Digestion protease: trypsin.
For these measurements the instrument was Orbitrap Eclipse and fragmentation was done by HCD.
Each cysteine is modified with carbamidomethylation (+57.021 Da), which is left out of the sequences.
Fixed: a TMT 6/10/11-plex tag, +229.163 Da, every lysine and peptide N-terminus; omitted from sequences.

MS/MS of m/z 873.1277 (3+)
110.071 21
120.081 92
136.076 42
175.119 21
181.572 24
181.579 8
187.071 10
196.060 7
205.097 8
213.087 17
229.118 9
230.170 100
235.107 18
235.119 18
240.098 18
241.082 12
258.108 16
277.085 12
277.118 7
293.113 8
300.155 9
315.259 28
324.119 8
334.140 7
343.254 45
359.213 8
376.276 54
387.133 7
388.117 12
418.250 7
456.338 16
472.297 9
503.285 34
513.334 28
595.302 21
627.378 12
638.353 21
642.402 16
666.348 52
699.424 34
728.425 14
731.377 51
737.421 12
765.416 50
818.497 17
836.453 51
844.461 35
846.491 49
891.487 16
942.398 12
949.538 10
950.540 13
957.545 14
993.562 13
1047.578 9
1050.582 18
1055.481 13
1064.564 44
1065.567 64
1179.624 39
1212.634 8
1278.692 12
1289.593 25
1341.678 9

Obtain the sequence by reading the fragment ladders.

Taking the precursor at m/z 873.1277 with its charge of 3+, we get a neutral mass of 2616.361 Da.

y series from the C-terminal end, starting value H2O + H+ (19.018):
y1 376.276: +357.258 = K(+229.16)
y2 513.334: +137.058 = H
y3 627.378: +114.044 = N
y4 728.425: +101.047 = T
y5 891.487: +163.062 = Y
y? 1047.578: +156.091 = a gap that may be R, or G + V (this step gives no order)
From: last y ion; to: whole peptide (MH+); difference: 1569.79 = residues left unassigned

The b-ion series, read from the N-terminus, with a start of 1.007 (one proton):
b1 343.254: +342.247 = L/I with the terminal +229.16
b2 456.338: +113.084 = L/I
b? 642.402: +186.064 = a gap that may be W, or A + D, or E + G (this step gives no order)
b? 699.424: +57.022 = G
b? 846.491: +147.067 = F
b? 993.562: +147.071 = F
b? 1050.582: +57.020 = G
b? 1179.624: +129.042 = E
b? 1278.692: +99.068 = V

Across the two ladders, b 1278.692 to the complement of y 1047.578: 292.11 = a gap that may be E + Y (this step gives no order)

So far the sequence reads LL<gap 186.064>GFFGEV<gap 292.11><gap 156.091>YTNHK, with masses in place of the unread parts. Any L could be I.

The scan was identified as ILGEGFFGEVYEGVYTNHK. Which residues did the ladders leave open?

GE weighs 186.064, for the gap of 186.064.
YE weighs 292.106, for the gap of 292.11.
GV weighs 156.090, for the gap of 156.091.
Whole peptide: calculated 2616.363 Da, measured 2616.361.

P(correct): 99%
Fragment ions:
m/z 376.28: y1 +K
m/z 513.33: y2 +H
m/z 627.38: y3 +N
m/z 728.43: y4 +T
m/z 891.49: y5 +Y
m/z 1047.58: y7 +GV
m/z 343.25: b1 +I
m/z 456.34: b2 +L
m/z 642.40: b4 +GE
m/z 699.42: b5 +G
m/z 846.49: b6 +F
m/z 993.56: b7 +F
m/z 1050.58: b8 +G
m/z 1179.62: b9 +E
m/z 1278.69: b10 +V
m/z 315.26: a1
m/z 818.50: a6
m/z 300.16: int LGE
m/z 334.14: int EGF
m/z 110.07: imm H
m/z 120.08: imm F
m/z 136.08: imm Y
m/z 230.17: cleaved tag